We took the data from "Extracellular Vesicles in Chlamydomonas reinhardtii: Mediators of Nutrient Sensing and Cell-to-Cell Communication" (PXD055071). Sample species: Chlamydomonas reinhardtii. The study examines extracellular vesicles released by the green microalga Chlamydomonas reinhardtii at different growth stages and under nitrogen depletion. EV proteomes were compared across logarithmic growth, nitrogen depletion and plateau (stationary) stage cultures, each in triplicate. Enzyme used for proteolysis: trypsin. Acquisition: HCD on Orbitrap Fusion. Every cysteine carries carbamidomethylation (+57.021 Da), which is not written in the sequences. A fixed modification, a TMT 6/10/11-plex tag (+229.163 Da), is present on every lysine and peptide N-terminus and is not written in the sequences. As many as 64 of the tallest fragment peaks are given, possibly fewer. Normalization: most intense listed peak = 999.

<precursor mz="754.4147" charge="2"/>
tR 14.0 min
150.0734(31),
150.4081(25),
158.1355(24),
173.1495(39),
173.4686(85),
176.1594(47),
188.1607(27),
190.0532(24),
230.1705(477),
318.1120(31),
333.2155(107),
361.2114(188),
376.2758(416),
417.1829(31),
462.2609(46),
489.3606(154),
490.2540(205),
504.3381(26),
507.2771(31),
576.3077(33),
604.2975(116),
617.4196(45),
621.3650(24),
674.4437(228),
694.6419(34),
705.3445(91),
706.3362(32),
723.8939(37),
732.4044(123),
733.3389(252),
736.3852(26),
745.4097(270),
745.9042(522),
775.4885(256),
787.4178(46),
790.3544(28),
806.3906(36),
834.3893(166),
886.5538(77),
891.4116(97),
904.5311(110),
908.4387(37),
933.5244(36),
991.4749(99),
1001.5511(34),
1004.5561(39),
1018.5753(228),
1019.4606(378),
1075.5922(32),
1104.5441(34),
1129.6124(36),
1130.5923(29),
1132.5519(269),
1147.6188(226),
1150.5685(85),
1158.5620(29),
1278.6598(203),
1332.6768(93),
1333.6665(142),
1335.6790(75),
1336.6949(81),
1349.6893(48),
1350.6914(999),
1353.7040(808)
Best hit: MENETGQIK
Match confidence: 99%
PTMs: only the fixed ones | Elemental formula: C58[13C]8H112N14[15N]2O21S | Matched intensity: 59% | From protein: KOW domain-containing protein (CHLRE_16g652550v5, A8J9D9) | Taxon: Chlamydomonas reinhardtii | Observed mass: 1506.815 Da
Peak identities:
mz,ion
230.17,intact tag
333.22,a1
361.21,b1
376.28,y1
462.26,a2
489.36,y2
490.25,b2
576.31,a3
604.30,b3
617.42,y3
674.44,y4
705.34,a4
733.34,b4
745.41,p-H2O++
745.90,p-NH3++
775.49,y5
806.39,a5
834.39,b5
891.41,b6
904.53,y6
991.47,a7
1001.55,y7-NH3
1018.58,y7
1019.46,b7
1129.61,y8-H2O
1130.59,y8-NH3
1132.55,b8
1147.62,y8